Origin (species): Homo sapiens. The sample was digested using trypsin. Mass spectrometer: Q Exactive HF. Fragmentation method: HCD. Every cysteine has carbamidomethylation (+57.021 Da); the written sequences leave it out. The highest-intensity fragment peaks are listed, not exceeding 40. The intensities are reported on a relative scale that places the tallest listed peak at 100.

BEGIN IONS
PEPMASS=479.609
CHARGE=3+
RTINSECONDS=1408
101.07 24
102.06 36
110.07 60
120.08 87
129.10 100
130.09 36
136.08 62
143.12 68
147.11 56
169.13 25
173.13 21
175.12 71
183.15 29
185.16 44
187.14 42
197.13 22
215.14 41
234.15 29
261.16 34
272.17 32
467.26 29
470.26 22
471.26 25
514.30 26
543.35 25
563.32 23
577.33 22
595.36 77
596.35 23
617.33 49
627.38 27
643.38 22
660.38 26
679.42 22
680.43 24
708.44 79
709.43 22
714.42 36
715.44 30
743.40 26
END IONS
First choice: SK(me)ITVTSEVPFSK
Estimated confidence: 0.35
Observed mass: 1435.805 Da
Ion assignments: 129.10 -> y1-H2O; 120.08 -> imm(F); 147.11 -> y1; 102.06 -> imm(E); 130.09 -> y1-NH3; 714.42 -> b7-NH3; 234.15 -> y2; 627.38 -> b6-NH3; 543.35 -> b5; 471.26 -> b9-H2O^2; 577.33 -> y5